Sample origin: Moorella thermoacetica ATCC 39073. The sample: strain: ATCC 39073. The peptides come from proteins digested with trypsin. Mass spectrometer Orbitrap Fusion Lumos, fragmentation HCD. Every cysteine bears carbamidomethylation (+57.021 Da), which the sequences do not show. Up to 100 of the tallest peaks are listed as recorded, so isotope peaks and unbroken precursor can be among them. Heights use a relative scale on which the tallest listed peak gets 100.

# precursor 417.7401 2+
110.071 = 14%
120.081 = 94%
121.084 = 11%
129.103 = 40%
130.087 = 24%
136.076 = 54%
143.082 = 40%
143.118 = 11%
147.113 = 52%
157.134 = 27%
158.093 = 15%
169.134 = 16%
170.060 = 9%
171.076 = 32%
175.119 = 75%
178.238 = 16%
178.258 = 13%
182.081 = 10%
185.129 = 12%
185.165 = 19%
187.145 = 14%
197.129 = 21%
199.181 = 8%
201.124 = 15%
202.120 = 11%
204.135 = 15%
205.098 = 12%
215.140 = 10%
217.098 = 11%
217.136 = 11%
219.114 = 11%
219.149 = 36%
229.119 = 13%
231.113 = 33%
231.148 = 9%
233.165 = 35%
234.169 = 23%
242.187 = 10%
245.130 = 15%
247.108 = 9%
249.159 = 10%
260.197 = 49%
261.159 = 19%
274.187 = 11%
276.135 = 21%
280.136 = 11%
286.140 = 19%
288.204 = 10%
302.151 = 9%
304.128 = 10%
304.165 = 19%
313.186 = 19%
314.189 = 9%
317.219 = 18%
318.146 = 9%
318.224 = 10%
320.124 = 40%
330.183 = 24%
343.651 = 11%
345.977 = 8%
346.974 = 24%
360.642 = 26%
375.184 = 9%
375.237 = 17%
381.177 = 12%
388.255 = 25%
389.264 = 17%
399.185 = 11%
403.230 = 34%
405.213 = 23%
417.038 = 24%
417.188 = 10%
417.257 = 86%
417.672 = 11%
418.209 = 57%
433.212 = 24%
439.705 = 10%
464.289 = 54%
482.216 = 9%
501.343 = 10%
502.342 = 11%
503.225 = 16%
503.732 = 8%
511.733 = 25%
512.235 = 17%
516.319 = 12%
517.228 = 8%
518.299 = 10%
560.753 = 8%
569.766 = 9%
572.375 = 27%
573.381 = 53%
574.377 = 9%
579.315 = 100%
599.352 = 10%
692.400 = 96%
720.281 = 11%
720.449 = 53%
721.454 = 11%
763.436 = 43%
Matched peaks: 147.113 is y(1) +K, 260.197 is y(2) +L, 464.289 is y(4) +GF, 579.315 is y(5) +D, 692.400 is y(6) +L, 763.436 is y(7) +A, 143.082 is b(2) +AA, 129.103 is y(1)-H2O, 130.087 is y(1)-NH3, 242.187 is y(2)-H2O, 286.140 is internal LDG, 320.124 is internal DGF, 433.212 is internal LDGF, 120.081 is immonium F, 121.084 is immonium F isotope
Potential peptides:
* AALDGFLK | 0.99
PTMs: none | Formula: C39H63N9O11 | Monoisotopic mass: 833.4647 Da | Precursor mass error: +1.1 ppm | Matched intensity: 31% | Cleavages seen: 6 of 7 | Termini: one end was not made by the enzyme | Order taken from the database: G5-F6